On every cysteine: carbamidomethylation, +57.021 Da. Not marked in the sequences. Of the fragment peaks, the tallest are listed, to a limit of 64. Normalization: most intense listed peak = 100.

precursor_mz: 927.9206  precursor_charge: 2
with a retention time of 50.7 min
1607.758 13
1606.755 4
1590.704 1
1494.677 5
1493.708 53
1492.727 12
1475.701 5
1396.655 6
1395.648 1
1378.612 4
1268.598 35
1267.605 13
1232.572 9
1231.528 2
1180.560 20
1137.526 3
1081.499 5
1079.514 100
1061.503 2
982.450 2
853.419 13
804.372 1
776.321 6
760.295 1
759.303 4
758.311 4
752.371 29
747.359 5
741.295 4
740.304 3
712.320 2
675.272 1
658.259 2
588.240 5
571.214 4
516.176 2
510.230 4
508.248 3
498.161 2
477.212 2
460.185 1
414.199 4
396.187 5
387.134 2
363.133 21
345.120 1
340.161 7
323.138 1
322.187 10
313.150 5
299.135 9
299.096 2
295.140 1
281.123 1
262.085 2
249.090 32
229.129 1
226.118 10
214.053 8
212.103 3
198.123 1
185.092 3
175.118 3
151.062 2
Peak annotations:
- 175.12: y1+
- 322.19: y2+
- 508.25: y4+
- 752.37: y6+
- 853.42: y7+
- 1079.51: y9+
- 1180.56: y10+
- 1395.65: y12+
- 1606.76: y14+
- 249.09: b2+
- 363.13: b3+
- 460.19: b4+
- 588.24: b5+
- 675.27: b6+
- 776.32: b7+
- 1061.50: y9-H2O+
- 1378.61: y12-NH3+
- 185.09: b2-CH4SO+
- 299.14: b3-CH4SO+
- 345.12: b3-H2O+
- 396.19: b4-CH4SO+
- 571.21: b5-NH3+
- 712.32: b7-CH4SO+
- 758.31: b7-H2O+
- 759.30: b7-NH3+
- 198.12: int PQ-CO
- 212.10: int NP
- 226.12: int PQ
- 262.09: int M(ox)N
- 295.14: int PQS-H2O
- 313.15: int PQS
- 340.16: int NPQ
- 414.20: int PQST
Suggested sequence: TM(ox)NPQSTPETPFGEFR, 99%
Modifications: oxidation on M2 | Elemental formula: C80H119N21O28S | Theoretical neutral mass: 1853.8254 Da | Error: +0.7 ppm | Explained intensity: 61% | Taxon: Sordaria macrospora | Order not fixed by the main ion series: T1-M2, P8-E9, P11-F12, G13-E14

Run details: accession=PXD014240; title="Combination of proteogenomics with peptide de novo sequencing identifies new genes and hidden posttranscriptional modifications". The sample was prepared from Sordaria macrospora. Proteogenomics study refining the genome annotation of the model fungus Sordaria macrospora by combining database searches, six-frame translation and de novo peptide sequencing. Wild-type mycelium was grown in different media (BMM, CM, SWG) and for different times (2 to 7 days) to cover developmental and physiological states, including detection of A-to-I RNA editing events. Sample conditions: strain: R19027 (wild type); genotype: wild type; genome: PRJNA391581; material: mycelium; time: 7 days; medium: BMM liquid medium; method: trypsin digestion, pH 8. Proteolytic enzyme: trypsin.